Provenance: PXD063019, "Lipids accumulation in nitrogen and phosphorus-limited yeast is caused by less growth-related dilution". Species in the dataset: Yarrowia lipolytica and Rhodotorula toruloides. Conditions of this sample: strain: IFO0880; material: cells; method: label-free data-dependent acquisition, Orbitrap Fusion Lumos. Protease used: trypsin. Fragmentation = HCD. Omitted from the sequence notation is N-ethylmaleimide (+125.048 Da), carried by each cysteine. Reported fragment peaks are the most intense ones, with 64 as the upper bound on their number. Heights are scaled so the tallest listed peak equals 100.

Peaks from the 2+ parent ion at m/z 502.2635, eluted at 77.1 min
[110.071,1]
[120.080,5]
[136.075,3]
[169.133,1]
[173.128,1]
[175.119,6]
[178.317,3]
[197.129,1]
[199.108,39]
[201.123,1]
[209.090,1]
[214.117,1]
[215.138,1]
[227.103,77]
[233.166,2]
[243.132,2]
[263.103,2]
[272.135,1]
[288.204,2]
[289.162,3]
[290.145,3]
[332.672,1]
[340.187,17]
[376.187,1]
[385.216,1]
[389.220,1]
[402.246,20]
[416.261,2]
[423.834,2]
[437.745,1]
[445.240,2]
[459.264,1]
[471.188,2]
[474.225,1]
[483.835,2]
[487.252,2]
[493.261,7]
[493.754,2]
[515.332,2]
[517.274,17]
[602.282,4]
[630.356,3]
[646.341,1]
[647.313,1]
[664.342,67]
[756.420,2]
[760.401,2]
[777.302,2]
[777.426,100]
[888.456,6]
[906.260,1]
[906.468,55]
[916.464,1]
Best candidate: PEIFDLNR
Estimated confidence: confident
Close rivals: n/a
Formula: C45H70N12O14
Monoisotopic mass: 1002.5134 Da
Share of listed intensity explained: 91%
Backbone bonds with an ion: 7 of 7
Peptide ends: one end was not made by the enzyme
Stretches of unproven order: none
Marked peaks: 175.12 (y1); 289.16 (y2); 402.25 (y3); 517.27 (y4); 664.34 (y5); 332.67 (y5^2); 777.43 (y6); 389.22 (y6^2); 906.47 (y7); 227.10 (b2); 340.19 (b3); 487.25 (b4); 602.28 (b5); 272.14 (y2-17); 385.22 (y3-17); 647.31 (y5-17); 760.40 (y6-17); 888.46 (y7-18); 209.09 (b2-18); 199.11 (a2); 459.26 (a4); 493.26 (precursor-18^2); 493.75 (precursor-17^2); 215.14 (int EI-28); 243.13 (int EI); 263.10 (int FD); 376.19 (int IFD); 120.08 (imm. F)